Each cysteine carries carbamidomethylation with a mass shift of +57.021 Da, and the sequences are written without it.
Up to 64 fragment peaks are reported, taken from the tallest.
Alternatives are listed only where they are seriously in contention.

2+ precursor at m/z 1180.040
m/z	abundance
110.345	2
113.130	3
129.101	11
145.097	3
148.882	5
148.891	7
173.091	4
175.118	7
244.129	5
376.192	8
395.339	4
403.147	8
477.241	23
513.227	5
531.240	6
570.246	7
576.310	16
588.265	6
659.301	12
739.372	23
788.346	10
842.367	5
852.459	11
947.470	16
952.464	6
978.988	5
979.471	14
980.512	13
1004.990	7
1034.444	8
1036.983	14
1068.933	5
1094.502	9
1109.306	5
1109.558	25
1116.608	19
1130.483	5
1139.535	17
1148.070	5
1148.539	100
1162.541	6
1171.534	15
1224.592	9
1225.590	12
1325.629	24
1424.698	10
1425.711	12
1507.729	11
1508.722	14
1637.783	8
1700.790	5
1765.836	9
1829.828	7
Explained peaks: 175.118 (y1), 376.192 (y3), 477.241 (y4), 576.310 (y5), 739.372 (y6), 852.459 (y7), 980.512 (y9), 1109.558 (y10), 1224.592 (y11), 1325.629 (y12), 1424.698 (y13), 1700.790 (y15), 978.988 (y18++), 173.091 (b2), 403.147 (b4), 531.240 (b5), 588.265 (b6), 659.301 (b7), 788.346 (b8), 1034.444 (b10), 1507.729 (y14-CH4SO), 842.367 (y15-NH3++), 513.227 (b5-H2O), 570.246 (b6-H2O), 145.097 (a2), 1171.534 (p-NH3++), 244.129 (internal DK), 1225.590 (y11 iso1), 1425.711 (y13 iso1), 1508.722 (y14-CH4SO iso1)
Putative peptide: ATDDKGAEM(ox)VTDEGAIYVTSNR
Estimated probability: 99%
Modified residues: oxidation on M9
Chemical formula: C96H155N27O40S
Backbone bonds with an ion: 17 of 21
Source protein: Photosynthesis system II assembly factor Ycf48/Hcf136-like domain-containing protein (KIW84_074030, A0A9D4ZY36)

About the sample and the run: Source species: Lathyrus oleraceus. Recorded for this sample: material: chloroplast membrane fraction; extract: sucrose gradient membrane fraction, in-gel tryptic digest. Protease for the digest: trypsin. For these measurements the instrument was Orbitrap Eclipse.